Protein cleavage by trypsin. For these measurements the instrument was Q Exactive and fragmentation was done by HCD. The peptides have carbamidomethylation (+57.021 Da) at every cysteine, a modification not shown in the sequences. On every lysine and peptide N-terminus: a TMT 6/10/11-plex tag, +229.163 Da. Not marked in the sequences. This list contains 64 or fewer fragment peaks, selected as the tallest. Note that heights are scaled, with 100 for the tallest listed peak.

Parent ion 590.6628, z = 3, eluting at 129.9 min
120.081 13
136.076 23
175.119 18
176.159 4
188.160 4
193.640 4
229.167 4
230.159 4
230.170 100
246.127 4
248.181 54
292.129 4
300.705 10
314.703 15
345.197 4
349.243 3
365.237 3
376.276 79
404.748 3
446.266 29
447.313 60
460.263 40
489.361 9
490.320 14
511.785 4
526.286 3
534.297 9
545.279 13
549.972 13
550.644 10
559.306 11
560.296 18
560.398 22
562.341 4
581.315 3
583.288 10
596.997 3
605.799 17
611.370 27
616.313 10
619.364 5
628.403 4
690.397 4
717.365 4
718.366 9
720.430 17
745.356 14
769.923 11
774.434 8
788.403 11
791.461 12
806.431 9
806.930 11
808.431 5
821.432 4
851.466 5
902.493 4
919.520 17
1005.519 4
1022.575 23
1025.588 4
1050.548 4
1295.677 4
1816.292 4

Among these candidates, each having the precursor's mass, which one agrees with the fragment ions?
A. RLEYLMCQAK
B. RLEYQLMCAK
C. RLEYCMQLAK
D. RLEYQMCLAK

RLEYQMCLAK, candidate D. Matched b and y fragment ions: 6 for A, 9 for B, 8 for C and 12 for D.

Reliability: confident
Interpreted peaks: 376.276: y1+; 447.313: y2+; 560.398: y3+; 720.430: y4+; 851.466: y5+; 193.640: b1++; 628.403: b3+; 314.703: b3++; 791.461: b4+; 919.520: b5+; 460.263: b5++; 605.799: b7++; 611.370: b3-NH3+; 774.434: b4-NH3+; 902.493: b5-NH3+; 292.129: internal YQ; 136.076: immonium Y; 230.170: intact tag